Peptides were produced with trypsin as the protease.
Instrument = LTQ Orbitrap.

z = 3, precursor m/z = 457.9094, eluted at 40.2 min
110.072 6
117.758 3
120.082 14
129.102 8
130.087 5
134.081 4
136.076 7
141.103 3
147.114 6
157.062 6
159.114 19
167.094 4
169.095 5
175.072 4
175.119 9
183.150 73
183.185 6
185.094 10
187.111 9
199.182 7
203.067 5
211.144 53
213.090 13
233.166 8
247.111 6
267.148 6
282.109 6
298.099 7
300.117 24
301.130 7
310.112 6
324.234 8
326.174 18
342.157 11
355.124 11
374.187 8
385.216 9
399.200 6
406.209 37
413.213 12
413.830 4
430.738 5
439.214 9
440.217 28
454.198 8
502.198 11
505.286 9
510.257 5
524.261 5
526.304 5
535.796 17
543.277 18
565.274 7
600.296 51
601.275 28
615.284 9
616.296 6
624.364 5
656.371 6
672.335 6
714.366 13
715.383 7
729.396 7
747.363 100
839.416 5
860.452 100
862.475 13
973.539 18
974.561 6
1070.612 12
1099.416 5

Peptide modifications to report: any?
Yes, the following: carbamidomethylation on C10.

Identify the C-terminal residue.
The residue is lysine (K).

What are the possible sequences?
#1 VSDPIIFGHC(cam)VK (very strong)

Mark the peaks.
110.072 Imm-H, 120.082 Imm-F, 129.102 y1-H2O, 130.087 y1-NH3, 147.114 y1, 159.114 a2, 169.095 b2-H2O, 175.072 internal-SD-CO, 183.150 internal-PI-CO, 185.094 internal-DP-CO, 187.111 b2, 203.067 internal-SD, 211.144 internal-PI, 213.090 internal-DP, 298.099 internal-HC(cam), 326.174 internal-DPI, 342.157 internal-FGH, 355.124 internal-GHC(cam), 374.187 y6(2+), 406.209 y3, 535.796 y9(2+), 543.277 y4, 600.296 y5, 747.363 y6, 860.452 y7, 973.539 y8

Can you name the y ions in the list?
y1, y3, y4, y5, y6, y7, y8 and y9.

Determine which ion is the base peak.
Identity of m/z 860.452: y7 - the last 7 residues (IFGHCVK), charge 1+.

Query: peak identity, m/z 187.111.
mz=187.111; ion=b2; description=the first 2 residues (VS), charge 1+

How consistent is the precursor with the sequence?
By calculation the m/z is 457.9078, which means an error of +3.4 ppm.